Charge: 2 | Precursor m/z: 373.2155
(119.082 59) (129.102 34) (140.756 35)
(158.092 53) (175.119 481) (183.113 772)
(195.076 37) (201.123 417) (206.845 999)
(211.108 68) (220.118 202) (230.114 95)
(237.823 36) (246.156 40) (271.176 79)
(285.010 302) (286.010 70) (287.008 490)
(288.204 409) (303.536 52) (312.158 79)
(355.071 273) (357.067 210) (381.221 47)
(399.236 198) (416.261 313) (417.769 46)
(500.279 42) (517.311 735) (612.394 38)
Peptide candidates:
1. VTEGIAR | strong, 95%
Modified residues: none; Formula: C31H56N10O11; Backbone bonds with an ion: 4 of 6; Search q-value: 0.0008; Residues whose order the peaks leave open: V1-T2, G4-I5
Assigned peaks: 158.09 (y1-NH3) | 175.12 (y1) | 183.11 (b2-H2O) | 201.12 (b2) | 246.16 (y2) | 312.16 (b3-H2O) | 399.24 (y4-NH3) | 416.26 (y4)

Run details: The sample was prepared from Pyrococcus furiosus. Structure-function study of archaeal RNA polymerase and Spt4/5 in Pyrococcus furiosus. Affinity purification-mass spectrometry compared His-tagged RNA polymerase (rpoD-tagged strain) pulldowns with a His-tag-only control strain to identify interacting proteins, four replicates each. Recorded for this sample: material: His-tag affinity eluate from cell lysate; genotype: His-tagged rpoD (RNA polymerase subunit D); treatment: pulldown bait: His-tagged RNA polymerase; time: 12 hours growth; medium: half-strength SME with yeast extract, peptone, pyruvate; setting: 95 °C, anaerobic. The proteins were cleaved with trypsin. Acquisition instrument: Q Exactive HF.